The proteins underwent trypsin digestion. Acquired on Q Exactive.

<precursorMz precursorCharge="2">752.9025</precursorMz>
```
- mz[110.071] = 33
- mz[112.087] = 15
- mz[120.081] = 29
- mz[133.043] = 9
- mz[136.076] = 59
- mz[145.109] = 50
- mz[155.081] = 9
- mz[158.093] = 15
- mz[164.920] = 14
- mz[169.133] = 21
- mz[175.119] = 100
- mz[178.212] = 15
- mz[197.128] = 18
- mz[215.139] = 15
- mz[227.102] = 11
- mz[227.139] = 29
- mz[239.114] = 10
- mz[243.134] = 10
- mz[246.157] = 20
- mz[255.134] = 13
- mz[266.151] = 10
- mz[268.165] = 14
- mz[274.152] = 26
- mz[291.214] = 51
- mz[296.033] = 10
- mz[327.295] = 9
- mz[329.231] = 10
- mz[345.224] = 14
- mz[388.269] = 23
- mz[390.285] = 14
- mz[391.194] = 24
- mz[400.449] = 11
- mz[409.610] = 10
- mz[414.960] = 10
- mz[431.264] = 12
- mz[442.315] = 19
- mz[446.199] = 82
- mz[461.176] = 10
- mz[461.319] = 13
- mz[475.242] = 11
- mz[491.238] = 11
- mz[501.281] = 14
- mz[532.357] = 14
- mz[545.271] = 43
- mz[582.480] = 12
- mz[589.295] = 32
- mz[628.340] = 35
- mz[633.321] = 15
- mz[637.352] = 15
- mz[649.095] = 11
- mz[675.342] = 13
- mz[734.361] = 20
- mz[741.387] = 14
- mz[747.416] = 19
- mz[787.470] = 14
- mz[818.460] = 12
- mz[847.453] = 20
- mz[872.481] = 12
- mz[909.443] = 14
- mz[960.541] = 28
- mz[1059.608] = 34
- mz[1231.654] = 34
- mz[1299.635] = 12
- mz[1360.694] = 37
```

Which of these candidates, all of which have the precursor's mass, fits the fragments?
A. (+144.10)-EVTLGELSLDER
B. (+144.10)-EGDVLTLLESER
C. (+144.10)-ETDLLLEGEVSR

Choice B, (+144.10)-EGDVLTLLESER.

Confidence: 99%
Peak identities: 112.087 -> immonium R-NH3, 145.109 -> intact tag, 158.093 -> y1-NH3, 175.119 -> y1, 246.157 -> a1, 274.152 -> b1, 391.194 -> y3, 446.199 -> b3, 545.271 -> b4, 633.321 -> y5, 741.387 -> b6-H2O, 847.453 -> y7, 872.481 -> b7, 960.541 -> y8, 1059.608 -> y9, 1231.654 -> y11